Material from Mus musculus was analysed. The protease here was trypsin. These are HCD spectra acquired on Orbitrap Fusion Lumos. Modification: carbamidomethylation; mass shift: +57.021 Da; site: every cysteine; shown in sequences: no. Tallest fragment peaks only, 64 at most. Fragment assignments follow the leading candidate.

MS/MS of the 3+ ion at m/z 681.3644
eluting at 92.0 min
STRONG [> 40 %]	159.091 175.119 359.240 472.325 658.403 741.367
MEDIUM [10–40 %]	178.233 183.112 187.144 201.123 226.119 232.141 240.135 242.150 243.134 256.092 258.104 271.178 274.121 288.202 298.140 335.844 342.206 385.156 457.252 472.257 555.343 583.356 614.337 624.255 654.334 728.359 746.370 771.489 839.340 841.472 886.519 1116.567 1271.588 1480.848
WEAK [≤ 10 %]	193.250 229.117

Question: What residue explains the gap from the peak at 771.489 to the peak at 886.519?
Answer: The gap amounts to 115.030; the matching residue is aspartate (D) at residue mass 115.027.

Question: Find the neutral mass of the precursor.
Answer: Using (m/z − 1.00728) × 3, the mass is 2041.071 Da.

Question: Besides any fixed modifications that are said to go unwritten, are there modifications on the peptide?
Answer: No reportable modification.

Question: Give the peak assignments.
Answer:
| m/z | ion |
|---|---|
| 175.119 | y1 +R |
| 288.202 | y2 +L |
| 359.240 | y3 +A |
| 472.325 | y4 +I |
| 658.403 | y5 +W |
| 771.489 | y6 +L |
| 886.519 | y7 +D |
| 1116.567 | y9 +DD |
| 1271.588 | b11 |
| 271.178 | y2-NH3 |
| 728.359 | y12-H2O^2 |
| 201.123 | internal-EV-CO |
| 229.117 | internal-EV |
| 159.091 | imm(W) |

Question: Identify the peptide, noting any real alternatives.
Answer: VKEVLLDEDDDLWIALR 99%

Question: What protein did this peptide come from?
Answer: Syntaxin-binding protein 1 (Stxbp1, O08599), residues 276 to 292.